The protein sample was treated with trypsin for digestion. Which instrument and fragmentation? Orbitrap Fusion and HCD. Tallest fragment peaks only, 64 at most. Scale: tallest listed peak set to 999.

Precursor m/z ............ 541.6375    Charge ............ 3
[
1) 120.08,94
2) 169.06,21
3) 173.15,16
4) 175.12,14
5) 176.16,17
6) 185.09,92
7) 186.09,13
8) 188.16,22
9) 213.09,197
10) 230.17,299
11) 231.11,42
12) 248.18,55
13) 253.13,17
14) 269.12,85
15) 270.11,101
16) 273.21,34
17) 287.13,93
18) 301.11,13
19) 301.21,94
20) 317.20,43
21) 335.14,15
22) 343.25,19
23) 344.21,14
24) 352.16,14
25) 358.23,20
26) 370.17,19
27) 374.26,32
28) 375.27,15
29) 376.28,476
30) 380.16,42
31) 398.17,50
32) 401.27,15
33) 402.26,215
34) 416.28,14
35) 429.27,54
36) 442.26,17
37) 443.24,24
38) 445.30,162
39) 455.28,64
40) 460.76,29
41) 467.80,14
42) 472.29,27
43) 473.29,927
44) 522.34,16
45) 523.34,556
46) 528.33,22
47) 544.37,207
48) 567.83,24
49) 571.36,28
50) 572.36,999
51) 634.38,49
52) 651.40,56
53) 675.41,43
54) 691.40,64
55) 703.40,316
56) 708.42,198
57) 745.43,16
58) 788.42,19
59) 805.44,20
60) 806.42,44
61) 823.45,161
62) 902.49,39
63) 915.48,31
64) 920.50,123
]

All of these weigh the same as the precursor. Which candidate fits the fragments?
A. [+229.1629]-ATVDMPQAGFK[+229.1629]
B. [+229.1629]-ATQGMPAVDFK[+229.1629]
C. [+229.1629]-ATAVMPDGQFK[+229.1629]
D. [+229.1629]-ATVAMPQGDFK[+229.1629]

C
The counts of b and y ions that match are 5 for A, 4 for B, 13 for C and 9 for D.

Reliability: 99%
Labelled peaks:
120.08 imm. F
185.09 PD-CO internal
186.09 GQ internal
213.09 PD internal
230.17 whole tag
270.11 PDG internal
273.21 a1
301.11 DGQ internal
301.21 b1
374.26 a2
376.28 y1
398.17 PDGQ internal
402.26 b2
445.30 a3
455.28 b3-H2O
460.76 y6++
473.29 b3
523.34 y2
544.37 a4
572.36 b4
634.38 y3-NH3
651.40 y3
675.41 a5
691.40 y4-NH3
703.40 b5
708.42 y4
805.44 y5-H2O
806.42 y5-NH3
823.45 y5
902.49 y6-H2O
915.48 b7
920.50 y6